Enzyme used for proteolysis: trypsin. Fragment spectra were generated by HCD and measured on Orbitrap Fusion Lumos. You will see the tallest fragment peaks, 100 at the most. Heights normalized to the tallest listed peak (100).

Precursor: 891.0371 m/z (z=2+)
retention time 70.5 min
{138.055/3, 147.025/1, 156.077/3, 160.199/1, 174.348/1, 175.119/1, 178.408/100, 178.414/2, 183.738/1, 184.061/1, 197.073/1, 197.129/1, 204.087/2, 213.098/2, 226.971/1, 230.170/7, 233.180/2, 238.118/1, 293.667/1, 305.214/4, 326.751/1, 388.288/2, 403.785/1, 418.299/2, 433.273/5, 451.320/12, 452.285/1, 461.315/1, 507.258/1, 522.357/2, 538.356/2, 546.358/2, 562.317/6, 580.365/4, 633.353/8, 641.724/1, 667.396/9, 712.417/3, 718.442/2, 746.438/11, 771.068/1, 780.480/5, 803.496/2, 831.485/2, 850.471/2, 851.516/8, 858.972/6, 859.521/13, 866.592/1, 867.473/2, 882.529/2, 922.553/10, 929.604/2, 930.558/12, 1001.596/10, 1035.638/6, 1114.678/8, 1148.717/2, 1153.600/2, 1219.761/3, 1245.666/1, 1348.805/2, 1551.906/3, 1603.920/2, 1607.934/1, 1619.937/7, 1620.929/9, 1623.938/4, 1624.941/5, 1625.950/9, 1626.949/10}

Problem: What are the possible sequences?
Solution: (+304.21)-QEALLAAISEK(+304.21)
Probability correct: 99%

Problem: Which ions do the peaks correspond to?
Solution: 859.521: b5; 930.558: b6; 451.320: y1; 746.438: b4; 1001.596: b7; 922.553: y6; 667.396: y3; 633.353: b3; 851.516: y5; 1114.678: b8; 562.317: b2; 1035.638: y7; 433.273: b1; 780.480: y4; 305.214: whole tag; 580.365: y2; 1219.761: y9; 882.529: precursor-17^2+; 1348.805: y10; 1148.717: y8; 718.442: a4

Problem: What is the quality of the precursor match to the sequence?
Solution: The calculated value is m/z 891.0368, and the resulting error is +0.3 ppm.